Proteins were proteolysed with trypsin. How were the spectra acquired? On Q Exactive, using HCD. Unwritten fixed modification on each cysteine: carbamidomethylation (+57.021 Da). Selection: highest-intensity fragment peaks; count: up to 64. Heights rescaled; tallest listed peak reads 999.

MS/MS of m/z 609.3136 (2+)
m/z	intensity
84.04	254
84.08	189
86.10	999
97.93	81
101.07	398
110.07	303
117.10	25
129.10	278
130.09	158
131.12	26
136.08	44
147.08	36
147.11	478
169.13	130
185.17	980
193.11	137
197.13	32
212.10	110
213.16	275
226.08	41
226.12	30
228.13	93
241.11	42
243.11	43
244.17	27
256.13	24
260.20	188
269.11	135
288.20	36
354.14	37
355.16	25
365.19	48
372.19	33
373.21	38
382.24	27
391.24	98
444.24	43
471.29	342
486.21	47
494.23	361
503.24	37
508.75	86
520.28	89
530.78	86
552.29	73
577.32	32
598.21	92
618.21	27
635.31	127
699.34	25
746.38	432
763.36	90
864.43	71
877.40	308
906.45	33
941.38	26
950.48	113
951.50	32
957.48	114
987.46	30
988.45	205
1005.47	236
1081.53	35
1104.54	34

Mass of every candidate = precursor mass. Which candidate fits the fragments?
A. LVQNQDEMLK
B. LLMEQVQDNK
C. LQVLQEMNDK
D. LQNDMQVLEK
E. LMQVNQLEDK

A - LVQNQDEMLK. How many b and y ions match? 11 for A, 3 for B, 3 for C, 2 for D and 3 for E.

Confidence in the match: 0.99
Ions assigned: 147.11 is y1 | 260.20 is y2 | 391.24 is y3 | 520.28 is y4 | 635.31 is y5 | 763.36 is y6 | 877.40 is y7 | 1005.47 is y8 | 503.24 is y8++ | 1104.54 is y9 | 213.16 is b2 | 129.10 is y1-H2O | 130.09 is y1-NH3 | 987.46 is y8-H2O | 988.45 is y8-NH3 | 494.23 is y8-H2O++ | 185.17 is a2 | 228.13 is VQ internal | 243.11 is QN internal | 84.04 is E-H2O immonium | 84.08 is K-NH3 immonium | 86.10 is L/I immonium | 101.07 is Q immonium